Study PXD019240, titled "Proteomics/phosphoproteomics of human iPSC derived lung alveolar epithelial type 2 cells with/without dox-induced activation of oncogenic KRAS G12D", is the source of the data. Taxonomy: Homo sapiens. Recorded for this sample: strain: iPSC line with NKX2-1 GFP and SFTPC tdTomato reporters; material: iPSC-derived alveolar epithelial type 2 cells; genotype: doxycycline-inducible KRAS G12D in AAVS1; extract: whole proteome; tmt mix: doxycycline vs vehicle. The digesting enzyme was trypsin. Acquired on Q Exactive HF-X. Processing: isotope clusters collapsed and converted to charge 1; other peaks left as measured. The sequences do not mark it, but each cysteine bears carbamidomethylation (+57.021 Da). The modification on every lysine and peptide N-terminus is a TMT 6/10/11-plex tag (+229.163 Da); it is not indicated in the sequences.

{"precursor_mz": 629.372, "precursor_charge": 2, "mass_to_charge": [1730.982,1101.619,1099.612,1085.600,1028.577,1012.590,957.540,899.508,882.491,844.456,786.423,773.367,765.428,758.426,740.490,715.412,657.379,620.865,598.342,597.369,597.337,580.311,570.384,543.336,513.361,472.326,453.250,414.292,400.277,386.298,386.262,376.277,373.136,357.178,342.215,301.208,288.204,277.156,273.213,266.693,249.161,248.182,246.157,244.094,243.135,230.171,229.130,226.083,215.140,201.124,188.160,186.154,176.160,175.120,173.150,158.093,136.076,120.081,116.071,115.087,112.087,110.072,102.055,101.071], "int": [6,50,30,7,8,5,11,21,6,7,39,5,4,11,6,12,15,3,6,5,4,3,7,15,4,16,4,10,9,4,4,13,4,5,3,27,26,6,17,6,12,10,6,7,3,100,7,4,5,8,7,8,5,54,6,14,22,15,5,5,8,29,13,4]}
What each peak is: y1 = 175.12, y2 = 246.16, y4 = 472.33, y6 = 715.41, y7 = 844.46, y8 = 957.54, b1 = 301.21, b2 = 414.29, b3 = 543.34, b4 = 657.38, b5 = 786.42, b6 = 899.51, b7 = 1012.59, y1-NH3 = 158.09, y2-NH3 = 229.13, y3-NH3 = 342.22, a1 = 273.21, a2 = 386.30, a5 = 758.43, p-NH3 2+ = 620.87, int(IEN) = 357.18, int(ENE) = 373.14, imm E = 102.06, imm R-NH3 = 112.09, intact tag = 230.17
Ranking:
* AIENELLAR: very strong
PTMs: only the fixed ones
Chemical formula: C52[13C]4H97N14[15N]O17
Theoretical neutral mass: 1256.7291 Da
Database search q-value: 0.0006
Protein match: Glutathione synthetase (GSS, P48637)